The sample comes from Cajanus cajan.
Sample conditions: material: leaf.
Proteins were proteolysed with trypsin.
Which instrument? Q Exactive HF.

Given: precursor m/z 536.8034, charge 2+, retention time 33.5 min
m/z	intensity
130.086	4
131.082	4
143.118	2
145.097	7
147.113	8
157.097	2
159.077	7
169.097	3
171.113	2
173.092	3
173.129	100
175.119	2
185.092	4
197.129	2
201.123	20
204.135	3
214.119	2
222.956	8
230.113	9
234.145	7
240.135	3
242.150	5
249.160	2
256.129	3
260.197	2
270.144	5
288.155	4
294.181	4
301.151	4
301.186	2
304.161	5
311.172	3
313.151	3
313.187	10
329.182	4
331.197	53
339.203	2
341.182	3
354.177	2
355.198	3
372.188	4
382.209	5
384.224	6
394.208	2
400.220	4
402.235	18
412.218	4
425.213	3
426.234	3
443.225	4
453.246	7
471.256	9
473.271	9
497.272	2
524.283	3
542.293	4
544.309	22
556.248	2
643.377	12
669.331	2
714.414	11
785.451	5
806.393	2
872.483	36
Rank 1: TVSAAVAAAPSK
Probability: 99%
Formula: C46H81N13O16; Theoretical neutral mass: 1071.5924 Da; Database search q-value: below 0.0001; Protein: Pectinesterase (KK1_011313, A0A151TYA9); Position in protein: 273-284; Neutral mass: 1071.592 Da; Order taken from the database: T1-V2
Annotation: 130.086 y1-NH3; 131.082 SA-CO internal; 143.118 AV-CO internal; 147.113 y1; 157.097 PS-CO internal; 159.077 SA internal; 169.097 AP internal; 171.113 AV internal; 173.129 a2; 185.092 PS internal; 201.123 b2; 214.119 AAA internal; 230.113 SAA internal; 234.145 y2; 240.135 AAP internal; 242.150 AAV internal; 256.129 APS internal; 270.144 b3-H2O; 288.155 b3; 311.172 AAAP internal; 313.187 y3-H2O; 329.182 VSAA internal; 331.197 y3; 341.182 b4-H2O; 384.224 y4-H2O; 402.235 y4; 412.218 b5-H2O; 473.271 y5; 544.309 y6; 643.377 y7; 714.414 y8; 785.451 y9; 872.483 y10